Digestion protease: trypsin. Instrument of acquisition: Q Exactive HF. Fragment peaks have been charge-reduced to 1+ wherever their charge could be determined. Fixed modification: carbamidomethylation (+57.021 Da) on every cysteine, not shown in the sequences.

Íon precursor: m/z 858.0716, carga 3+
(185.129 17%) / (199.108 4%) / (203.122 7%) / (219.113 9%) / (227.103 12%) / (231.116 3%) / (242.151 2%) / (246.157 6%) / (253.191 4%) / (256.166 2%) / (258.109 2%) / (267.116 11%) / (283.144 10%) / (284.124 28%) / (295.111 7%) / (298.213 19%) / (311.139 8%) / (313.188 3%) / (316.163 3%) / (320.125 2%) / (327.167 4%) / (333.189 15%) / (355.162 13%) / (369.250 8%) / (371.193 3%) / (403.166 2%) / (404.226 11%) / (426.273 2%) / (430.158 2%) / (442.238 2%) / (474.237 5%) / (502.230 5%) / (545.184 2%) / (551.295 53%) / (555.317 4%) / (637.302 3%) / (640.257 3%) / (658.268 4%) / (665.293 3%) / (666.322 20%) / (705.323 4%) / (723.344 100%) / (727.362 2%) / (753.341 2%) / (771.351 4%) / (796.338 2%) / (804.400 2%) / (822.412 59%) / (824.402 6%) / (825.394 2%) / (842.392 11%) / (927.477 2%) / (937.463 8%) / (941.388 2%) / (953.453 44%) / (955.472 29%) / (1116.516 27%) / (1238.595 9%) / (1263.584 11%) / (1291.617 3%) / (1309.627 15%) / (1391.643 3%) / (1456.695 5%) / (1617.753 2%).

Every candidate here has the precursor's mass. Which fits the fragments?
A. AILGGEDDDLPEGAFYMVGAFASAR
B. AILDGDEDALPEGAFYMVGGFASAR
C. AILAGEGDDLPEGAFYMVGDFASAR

Answer: C
Matched fragment ions of the b and y series: 7 for A, 6 for B and 23 for C.

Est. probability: 99%
Fragment matches: 185.129 (b2), 199.108 (internal-PE-CO), 203.122 (internal-MV-CO), 219.113 (internal-AF), 227.103 (internal-PE), 231.116 (internal-MV), 242.151 (internal-LAG), 246.157 (y2), 258.109 (internal-AGE), 267.116 (internal-YM-CO), 283.144 (internal-FY-CO), 284.124 (internal-PEG), 295.111 (internal-YM), 298.213 (b3), 311.139 (internal-FY), 316.163 (y3-NH3), 320.125 (internal-GDF), 333.189 (y3), 355.162 (internal-PEGA), 369.250 (b4), 371.193 (internal-LAGE), 403.166 (internal-MVGD), 404.226 (y4), 426.273 (b5), 502.230 (internal-PEGAF), 551.295 (y5), 555.317 (b6), 665.293 (internal-PEGAFY), 666.322 (y6), 723.344 (y7), 727.362 (b8), 804.400 (y8-H2O), 822.412 (y8), 842.392 (b9), 927.477 (a10), 937.463 (b10-H2O), 953.453 (y9), 955.472 (b10), 1116.516 (y10), 1238.595 (b13), 1263.584 (y11), 1291.617 (b14-H2O), 1309.627 (b14), 1391.643 (y13), 1456.695 (b15), 1617.753 (y15)